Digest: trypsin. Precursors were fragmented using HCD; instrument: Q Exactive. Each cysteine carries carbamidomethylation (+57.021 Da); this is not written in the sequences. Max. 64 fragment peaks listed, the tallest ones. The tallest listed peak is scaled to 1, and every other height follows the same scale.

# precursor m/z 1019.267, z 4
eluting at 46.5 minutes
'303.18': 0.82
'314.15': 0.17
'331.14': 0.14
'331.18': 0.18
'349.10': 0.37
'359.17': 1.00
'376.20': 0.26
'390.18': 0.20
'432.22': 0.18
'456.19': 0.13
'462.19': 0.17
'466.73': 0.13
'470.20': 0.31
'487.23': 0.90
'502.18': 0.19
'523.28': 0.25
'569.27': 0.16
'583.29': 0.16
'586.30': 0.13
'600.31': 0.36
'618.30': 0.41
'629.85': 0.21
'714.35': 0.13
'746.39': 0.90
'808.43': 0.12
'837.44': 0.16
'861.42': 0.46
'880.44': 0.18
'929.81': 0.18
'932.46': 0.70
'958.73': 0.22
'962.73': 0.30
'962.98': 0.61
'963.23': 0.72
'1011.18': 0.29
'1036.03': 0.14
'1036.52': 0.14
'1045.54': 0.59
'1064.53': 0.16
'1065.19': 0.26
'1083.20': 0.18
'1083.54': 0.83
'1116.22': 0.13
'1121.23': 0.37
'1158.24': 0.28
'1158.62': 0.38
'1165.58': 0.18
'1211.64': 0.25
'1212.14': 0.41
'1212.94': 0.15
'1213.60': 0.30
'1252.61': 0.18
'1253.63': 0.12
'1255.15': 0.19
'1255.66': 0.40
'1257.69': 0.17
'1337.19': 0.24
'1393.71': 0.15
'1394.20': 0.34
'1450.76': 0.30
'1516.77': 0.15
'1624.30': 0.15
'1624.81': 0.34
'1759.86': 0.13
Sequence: INPNFQIGCMINYSPVRPLTPSSDDVLLADKWEQR (good, 90%)
Calculated mass: 4073.0139 Da; Explained intensity: 57%; Bond coverage: 14 of 34; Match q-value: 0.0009; Neutral mass: 4073.039 Da
Peak labels:
internal PNF	359.17
internal PNFQ	487.23
y_5	746.39
y_2	303.18
y_7	932.46
y_8	1045.54
y_6	861.42
y_21^2 M+1	1212.14
y_4	618.30
y_22^2 M+1	1255.66
y_9	1158.62
internal GCM	349.10
internal PNFQI	600.31
y_28^2 M+1	1624.81
y_24^2 M+1	1394.20
y_8^2	523.28
y_21^2	1211.64
internal NFQ	390.18
internal PSSDD	502.18
y_22^2	1255.15
y_28^3	1083.20
y_3	432.22
y_10	1257.69
internal IGCM	462.19
b_5-NH3	569.27
y_28^2	1624.30
y_24^2	1393.71
internal IGC	331.14
y_7^2	466.73
b_5	586.30